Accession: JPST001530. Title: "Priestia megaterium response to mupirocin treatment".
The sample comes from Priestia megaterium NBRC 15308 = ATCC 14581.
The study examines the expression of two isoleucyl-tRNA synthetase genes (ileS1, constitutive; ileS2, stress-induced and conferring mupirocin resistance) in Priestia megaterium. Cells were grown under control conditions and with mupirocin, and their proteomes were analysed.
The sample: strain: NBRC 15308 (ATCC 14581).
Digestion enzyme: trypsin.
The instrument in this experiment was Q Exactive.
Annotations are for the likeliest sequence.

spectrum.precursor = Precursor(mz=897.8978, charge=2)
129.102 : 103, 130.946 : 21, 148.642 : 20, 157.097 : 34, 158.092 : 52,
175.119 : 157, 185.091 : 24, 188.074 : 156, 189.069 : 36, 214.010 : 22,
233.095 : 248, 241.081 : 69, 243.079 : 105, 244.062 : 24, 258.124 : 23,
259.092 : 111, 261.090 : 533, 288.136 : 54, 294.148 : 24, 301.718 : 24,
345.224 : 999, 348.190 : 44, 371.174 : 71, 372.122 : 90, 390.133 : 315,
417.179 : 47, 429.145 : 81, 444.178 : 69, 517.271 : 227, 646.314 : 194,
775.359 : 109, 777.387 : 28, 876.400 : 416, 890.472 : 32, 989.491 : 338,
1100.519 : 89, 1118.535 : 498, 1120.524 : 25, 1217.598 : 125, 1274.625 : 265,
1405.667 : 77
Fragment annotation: 175.119 [y1 +R] | 345.224 [y3 +GL] | 517.271 [y5 +GD] | 646.314 [y6 +E] | 775.359 [y7 +E] | 876.400 [y8 +T] | 989.491 [y9 +I] | 1118.535 [y10 +E] | 1217.598 [y11 +V] | 1274.625 [y12 +G] | 1405.667 [y13 +M] | 261.090 [b2 +ME] | 390.133 [b3 +E] | 158.092 [y1-NH3] | 1100.519 [y10-H2O] | 243.079 [b2-H2O] | 372.122 [b3-H2O] | 233.095 [a2] | 129.102 [GV-CO internal] | 157.097 [GV internal] | 189.069 [MG internal] | 241.081 [EE-H2O internal] | 259.092 [EE internal] | 288.136 [MGV internal] | 417.179 [EMGV internal]
Peptide matches: {"MEEMGVEITEEGDGLR": "99%"}
Precursor mass error: -0.1 ppm | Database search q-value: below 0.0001 | Protein: UDP-N-acetylglucosamine 1-carboxyvinyltransferase (murA, A0A0B6AJU0) | Species: Priestia megaterium | Order taken from the database: M1-E2, G12-D13, G14-L15